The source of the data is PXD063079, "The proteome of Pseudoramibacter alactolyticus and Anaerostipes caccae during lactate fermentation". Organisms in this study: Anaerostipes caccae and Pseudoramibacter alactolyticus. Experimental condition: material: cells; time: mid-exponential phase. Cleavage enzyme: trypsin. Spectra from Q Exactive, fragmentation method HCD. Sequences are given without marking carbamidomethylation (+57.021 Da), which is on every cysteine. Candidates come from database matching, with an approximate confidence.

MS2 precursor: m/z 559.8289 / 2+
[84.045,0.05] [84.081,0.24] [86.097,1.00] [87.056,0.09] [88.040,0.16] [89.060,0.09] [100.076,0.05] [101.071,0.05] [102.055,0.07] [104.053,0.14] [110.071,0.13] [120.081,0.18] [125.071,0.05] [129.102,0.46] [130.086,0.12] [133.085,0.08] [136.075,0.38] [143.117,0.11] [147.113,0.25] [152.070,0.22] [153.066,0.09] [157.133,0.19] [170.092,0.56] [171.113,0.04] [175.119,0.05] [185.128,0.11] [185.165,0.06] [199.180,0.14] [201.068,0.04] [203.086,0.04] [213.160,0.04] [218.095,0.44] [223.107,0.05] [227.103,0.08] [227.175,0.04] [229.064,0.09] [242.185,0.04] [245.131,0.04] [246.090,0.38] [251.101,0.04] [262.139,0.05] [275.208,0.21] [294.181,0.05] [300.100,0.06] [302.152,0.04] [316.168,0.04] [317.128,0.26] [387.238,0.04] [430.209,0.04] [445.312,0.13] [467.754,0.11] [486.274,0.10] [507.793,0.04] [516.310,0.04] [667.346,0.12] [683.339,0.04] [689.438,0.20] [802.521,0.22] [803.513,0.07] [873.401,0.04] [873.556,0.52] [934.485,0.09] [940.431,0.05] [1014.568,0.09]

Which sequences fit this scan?
NMALMLGIKK (confidence 0.90)

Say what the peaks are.
m/z 147.113: y1
m/z 275.208: y2
m/z 445.312: y4
m/z 689.438: y6
m/z 802.521: y7
m/z 873.556: y8
m/z 246.090: b2
m/z 317.128: b3
m/z 430.209: b4
m/z 129.102: y1-H2O
m/z 130.086: y1-NH3
m/z 229.064: b2-NH3
m/z 300.100: b3-NH3
m/z 87.056: a1
m/z 218.095: a2
m/z 143.117: int LG-CO
m/z 157.133: int AL-CO
m/z 171.113: int LG
m/z 185.128: int AL
m/z 203.086: int MA
m/z 242.185: int IK
m/z 245.131: int LM
m/z 302.152: int MLG
m/z 316.168: int MAL
m/z 84.081: imm. K-NH3
m/z 86.097: imm. L/I
m/z 104.053: imm. M